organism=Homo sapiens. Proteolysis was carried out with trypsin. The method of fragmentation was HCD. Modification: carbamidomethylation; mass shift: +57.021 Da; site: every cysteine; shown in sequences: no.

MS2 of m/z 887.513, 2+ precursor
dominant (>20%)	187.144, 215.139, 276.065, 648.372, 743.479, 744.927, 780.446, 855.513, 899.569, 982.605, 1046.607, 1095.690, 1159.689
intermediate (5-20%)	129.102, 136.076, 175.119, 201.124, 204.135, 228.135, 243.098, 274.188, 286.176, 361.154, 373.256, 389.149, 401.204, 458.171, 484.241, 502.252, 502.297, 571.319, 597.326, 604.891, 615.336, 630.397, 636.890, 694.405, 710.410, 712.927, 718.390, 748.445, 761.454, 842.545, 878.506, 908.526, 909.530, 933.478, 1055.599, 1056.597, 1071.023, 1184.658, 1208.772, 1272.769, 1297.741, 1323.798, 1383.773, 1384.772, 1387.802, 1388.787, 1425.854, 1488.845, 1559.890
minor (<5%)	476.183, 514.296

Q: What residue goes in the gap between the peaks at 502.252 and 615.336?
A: The residue mass of leucine or isoleucine (L/I) is 113.084, which matches the gap of 113.084.

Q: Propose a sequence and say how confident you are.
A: TLATDILM[Oxidation]GVLKEVVR
Certainty: confident

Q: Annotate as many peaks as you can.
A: 175.119 -> y1, 187.144 -> a2, 215.139 -> b2, 274.188 -> y2, 286.176 -> b3, 373.256 -> y3, 401.204 -> internal LATD, 484.241 -> b5-H2O, 502.252 -> b5, 502.297 -> y4, 597.326 -> b6-H2O, 604.891 -> y11-CH4SO++, 615.336 -> b6, 630.397 -> y5, 636.890 -> y11++, 694.405 -> y12++, 710.410 -> b7-H2O, 712.927 -> y13-CH4SO++, 743.479 -> y6, 744.927 -> y13++, 748.445 -> y14-CH4SO++, 780.446 -> y14++, 842.545 -> y7, 855.513 -> prec-CH4SO++, 878.506 -> prec-H2O++, 899.569 -> y8, 982.605 -> y9-CH4SO, 1046.607 -> y9, 1095.690 -> y10-CH4SO, 1159.689 -> y10, 1208.772 -> y11-CH4SO, 1272.769 -> y11, 1323.798 -> y12-CH4SO, 1387.802 -> y12, 1488.845 -> y13, 1559.890 -> y14